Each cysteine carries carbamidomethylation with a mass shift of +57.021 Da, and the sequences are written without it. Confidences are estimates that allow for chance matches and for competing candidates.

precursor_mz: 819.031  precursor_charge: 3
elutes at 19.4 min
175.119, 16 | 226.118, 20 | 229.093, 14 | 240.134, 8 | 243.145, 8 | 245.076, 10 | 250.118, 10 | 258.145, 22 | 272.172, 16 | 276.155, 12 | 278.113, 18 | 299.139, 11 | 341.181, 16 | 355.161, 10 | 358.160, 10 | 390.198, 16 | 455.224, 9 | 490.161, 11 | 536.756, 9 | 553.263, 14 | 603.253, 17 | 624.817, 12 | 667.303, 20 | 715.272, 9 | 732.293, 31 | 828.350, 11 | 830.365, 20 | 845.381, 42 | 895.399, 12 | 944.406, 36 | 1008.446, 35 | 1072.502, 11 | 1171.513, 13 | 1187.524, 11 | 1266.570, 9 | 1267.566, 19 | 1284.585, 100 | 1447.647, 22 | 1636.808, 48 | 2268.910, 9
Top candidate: KNNMDEIYYPDKNYNYNEK, probability 99%
PTMs: none
Taxon: Plasmodium falciparum
Observed mass: 2454.071 Da
Order taken from the database: K1-N2, N3-D5, E18-K19
Annotated peaks:
175.119, 16 = ? | 226.118, 20 = b_2-NH3 | 229.093, 14 = int(NN) | 240.134, 8 = ? | 243.145, 8 = b_2 | 245.076, 10 = int(DE) | 250.118, 10 = int(NY-CO) | 258.145, 22 = y_2-H2O | 272.172, 16 = ? | 276.155, 12 = y_2 | 278.113, 18 = int(NY) | 299.139, 11 = ? | 341.181, 16 = int(PDK) | 355.161, 10 = ? | 358.160, 10 = int(DEI) | 390.198, 16 = y_3 | 455.224, 9 = int(PDKN) | 490.161, 11 = int(NMDE) | 536.756, 9 = y_8 2+ | 553.263, 14 = y_4 | 603.253, 17 = b_5 | 624.817, 12 = ? | 667.303, 20 = y_5 | 715.272, 9 = b_6-NH3 | 732.293, 31 = b_6 | 828.350, 11 = b_7-NH3 | 830.365, 20 = y_6 | 845.381, 42 = b_7 | 895.399, 12 = ? | 944.406, 36 = y_7 | 1008.446, 35 = b_8 | 1072.502, 11 = y_8 | 1171.513, 13 = b_9 | 1187.524, 11 = y_9 | 1266.570, 9 = y_10-H2O | 1267.566, 19 = y_10-NH3 | 1284.585, 100 = y_10 | 1447.647, 22 = y_11 | 1636.808, 48 = ? | 2268.910, 9 = ?

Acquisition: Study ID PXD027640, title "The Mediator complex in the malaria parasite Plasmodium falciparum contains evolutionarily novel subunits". Sample from Plasmodium falciparum 3D7. The sample: strain: 3D7; genotype: PfMed31 HA-tagged; treatment: bait: PfMed31-HA. Protein cleavage by trypsin. Note that the instrument was Q Exactive.